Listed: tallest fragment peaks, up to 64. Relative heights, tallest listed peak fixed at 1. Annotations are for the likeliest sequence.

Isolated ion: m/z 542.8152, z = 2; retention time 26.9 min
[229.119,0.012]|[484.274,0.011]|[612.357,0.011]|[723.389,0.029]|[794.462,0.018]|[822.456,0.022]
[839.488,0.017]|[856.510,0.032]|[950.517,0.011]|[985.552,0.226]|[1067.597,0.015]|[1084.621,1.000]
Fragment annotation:
y7: 856.510
y8 +E: 985.552
b2 +VE: 229.119
b5 +RAR: 612.357
b7 +QV: 839.488
b8(2+) +Q: 484.274
b6-NH3: 723.389
b7-NH3: 822.456
b8-NH3: 950.517
parent: 1084.621
Peptide: VERARQVQV
Confidence: 0.99
Next best: -
Matched intensity: 98%
Bond coverage: 5 of 8
Source protein: Plectin (PLEC, Q15149)
Protein positions: 1694-1702
Protein's organism: Homo sapiens
Observed mass: 1083.616 Da
Order taken from the database: R3-R5, Q6-V7

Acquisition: The sample was sourced from Homo sapiens. Recorded for this sample: material: lung tumor tissue; clinical group: non-small cell lung carcinoma; extract: MHC class I immunoprecipitation (W6/32), eluted peptides. The experiment did not involve protease digestion of the sample. Instrument of acquisition: orbitrap.